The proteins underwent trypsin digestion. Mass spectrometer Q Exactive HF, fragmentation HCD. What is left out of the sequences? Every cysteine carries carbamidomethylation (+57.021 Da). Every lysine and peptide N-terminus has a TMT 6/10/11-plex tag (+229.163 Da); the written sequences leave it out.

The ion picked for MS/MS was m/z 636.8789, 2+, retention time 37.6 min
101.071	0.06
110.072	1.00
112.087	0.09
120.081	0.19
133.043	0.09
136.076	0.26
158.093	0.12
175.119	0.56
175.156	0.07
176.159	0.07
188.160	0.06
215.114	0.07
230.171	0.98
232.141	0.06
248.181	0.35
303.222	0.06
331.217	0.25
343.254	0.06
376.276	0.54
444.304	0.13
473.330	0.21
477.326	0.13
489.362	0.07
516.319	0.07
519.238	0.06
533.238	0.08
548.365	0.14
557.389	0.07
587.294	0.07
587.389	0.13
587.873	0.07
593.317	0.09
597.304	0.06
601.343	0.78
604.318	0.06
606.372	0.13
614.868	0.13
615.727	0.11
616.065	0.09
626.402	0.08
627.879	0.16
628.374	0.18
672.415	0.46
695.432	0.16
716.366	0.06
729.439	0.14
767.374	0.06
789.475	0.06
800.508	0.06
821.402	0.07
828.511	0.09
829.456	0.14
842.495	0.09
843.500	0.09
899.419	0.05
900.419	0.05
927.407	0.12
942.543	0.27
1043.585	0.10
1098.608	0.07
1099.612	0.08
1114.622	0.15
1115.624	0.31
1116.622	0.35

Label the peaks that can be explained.
* 175.12 = y1 +R
* 232.14 = y2 +G
* 601.34 = y6
* 716.37 = y7 +D
* 829.46 = y8 +L
* 331.22 = b1 +T
* 444.30 = b2 +I
* 557.39 = b3 +L
* 672.42 = b4 +D
* 729.44 = b5 +G
* 828.51 = b6 +V
* 942.54 = b7 +N
* 158.09 = y1-NH3
* 215.11 = y2-NH3
* 303.22 = a1
* 800.51 = a6
* 627.88 = precursor-H2O++
* 628.37 = precursor-NH3++
* 112.09 = imm. R-NH3
* 230.17 = intact tag

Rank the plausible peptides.
TILDGVNVGR (prob. 0.99)

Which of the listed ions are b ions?
b1, b2, b3, b4, b5, b6 and b7.